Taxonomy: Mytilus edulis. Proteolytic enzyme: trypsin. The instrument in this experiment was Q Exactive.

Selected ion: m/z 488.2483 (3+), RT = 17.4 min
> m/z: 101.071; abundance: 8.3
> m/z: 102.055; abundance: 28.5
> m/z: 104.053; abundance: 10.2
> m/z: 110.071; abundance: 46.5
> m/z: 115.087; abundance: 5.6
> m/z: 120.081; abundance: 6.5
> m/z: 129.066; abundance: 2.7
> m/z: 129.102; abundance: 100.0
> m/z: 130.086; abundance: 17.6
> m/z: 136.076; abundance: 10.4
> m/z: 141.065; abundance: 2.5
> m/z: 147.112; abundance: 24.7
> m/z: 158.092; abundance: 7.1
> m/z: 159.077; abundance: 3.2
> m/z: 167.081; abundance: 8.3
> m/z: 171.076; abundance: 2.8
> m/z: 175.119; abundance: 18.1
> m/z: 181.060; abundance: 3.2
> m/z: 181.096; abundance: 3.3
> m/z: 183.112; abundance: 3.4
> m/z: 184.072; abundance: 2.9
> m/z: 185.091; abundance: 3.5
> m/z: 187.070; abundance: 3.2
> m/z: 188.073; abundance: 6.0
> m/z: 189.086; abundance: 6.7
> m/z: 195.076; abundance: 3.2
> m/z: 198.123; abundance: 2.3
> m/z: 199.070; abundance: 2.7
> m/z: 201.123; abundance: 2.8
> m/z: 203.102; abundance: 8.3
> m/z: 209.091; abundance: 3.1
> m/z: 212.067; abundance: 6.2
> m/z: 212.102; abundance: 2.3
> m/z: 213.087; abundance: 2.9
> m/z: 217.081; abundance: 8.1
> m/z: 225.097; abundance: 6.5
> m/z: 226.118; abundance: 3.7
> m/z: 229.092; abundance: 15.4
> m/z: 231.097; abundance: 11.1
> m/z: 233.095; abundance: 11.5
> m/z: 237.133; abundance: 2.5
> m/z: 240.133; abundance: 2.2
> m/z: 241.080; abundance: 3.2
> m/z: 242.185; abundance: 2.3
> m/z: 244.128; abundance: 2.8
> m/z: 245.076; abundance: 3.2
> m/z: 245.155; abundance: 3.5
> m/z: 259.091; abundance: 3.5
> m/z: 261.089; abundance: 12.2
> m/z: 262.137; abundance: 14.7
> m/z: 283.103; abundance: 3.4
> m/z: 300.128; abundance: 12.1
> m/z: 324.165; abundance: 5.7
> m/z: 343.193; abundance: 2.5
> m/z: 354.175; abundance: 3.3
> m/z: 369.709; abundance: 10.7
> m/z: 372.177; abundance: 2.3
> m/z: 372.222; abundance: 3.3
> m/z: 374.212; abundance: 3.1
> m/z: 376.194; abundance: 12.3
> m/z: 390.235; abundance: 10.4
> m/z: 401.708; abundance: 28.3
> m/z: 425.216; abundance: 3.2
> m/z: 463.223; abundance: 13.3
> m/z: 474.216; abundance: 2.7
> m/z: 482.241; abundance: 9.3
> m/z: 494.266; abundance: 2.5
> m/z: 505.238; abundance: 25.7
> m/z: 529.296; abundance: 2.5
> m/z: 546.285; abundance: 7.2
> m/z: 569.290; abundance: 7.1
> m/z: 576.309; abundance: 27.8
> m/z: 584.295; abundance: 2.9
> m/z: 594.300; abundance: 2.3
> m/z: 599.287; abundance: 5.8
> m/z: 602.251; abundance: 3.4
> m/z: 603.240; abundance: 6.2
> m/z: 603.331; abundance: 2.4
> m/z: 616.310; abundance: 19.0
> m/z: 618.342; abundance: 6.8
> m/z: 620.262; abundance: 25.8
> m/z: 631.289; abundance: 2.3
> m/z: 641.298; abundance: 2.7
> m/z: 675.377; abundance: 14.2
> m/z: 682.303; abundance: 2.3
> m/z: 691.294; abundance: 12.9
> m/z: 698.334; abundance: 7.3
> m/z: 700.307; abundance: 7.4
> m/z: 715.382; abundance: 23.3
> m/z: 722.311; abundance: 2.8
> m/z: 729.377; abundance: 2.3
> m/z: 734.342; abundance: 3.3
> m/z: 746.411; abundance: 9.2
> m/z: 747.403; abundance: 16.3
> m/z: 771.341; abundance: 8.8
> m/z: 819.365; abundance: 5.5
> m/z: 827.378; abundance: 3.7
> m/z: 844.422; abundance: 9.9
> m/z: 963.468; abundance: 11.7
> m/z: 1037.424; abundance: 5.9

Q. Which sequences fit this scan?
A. EEIKSEEEVKDK
Match confidence: very strong, 99%

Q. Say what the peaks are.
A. 147.112 (y1), 262.137 (y2), 390.235 (y3), 245.155 (y4²⁺), 618.342 (y5), 747.403 (y6), 963.468 (y8), 482.241 (y8²⁺), 546.285 (y9²⁺), 259.091 (b2), 372.177 (b3), 129.102 (y1-H2O), 130.086 (y1-NH3), 244.128 (y2-H2O), 372.222 (y3-H2O), 729.377 (y6-H2O), 594.300 (y10-NH3²⁺), 241.080 (b2-H2O), 569.290 (b5-H2O), 698.334 (b6-H2O), 827.378 (b7-H2O), 102.055 (a1), 231.097 (a2)

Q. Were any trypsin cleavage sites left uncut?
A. 2, on the C-terminal side of K4 and K10.

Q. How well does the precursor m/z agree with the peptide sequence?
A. Compared with the calculated m/z (488.2472), the error amounts to +2.2 ppm.

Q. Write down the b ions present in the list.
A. b2 and b3.

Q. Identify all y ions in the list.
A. y1, y2, y3, y4, y5, y6, y8 and y9.